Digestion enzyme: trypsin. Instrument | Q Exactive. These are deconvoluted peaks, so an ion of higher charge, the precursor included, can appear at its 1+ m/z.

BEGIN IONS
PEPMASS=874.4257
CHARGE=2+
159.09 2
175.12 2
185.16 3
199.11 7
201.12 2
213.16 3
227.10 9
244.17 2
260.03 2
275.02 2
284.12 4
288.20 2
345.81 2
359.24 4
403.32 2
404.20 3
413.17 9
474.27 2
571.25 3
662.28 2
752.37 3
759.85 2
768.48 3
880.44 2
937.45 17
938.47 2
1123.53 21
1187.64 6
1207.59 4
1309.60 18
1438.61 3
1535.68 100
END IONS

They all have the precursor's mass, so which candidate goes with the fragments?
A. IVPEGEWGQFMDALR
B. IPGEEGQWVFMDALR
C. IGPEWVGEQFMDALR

A. Matches (b and y ions) = 11 for A, 5 for B and 6 for C.

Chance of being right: 99%
Assignments:
mz,ion
159.09,immonium W
175.12,y1+
185.16,a2+
199.11,PE-CO internal
213.16,b2+
227.10,PE internal
284.12,PEG internal
288.20,y2+
359.24,y3+
413.17,PEGE internal
474.27,y4+
752.37,y6+
880.44,y7+
937.45,y8+
1123.53,y9+
1309.60,y11+
1535.68,y13+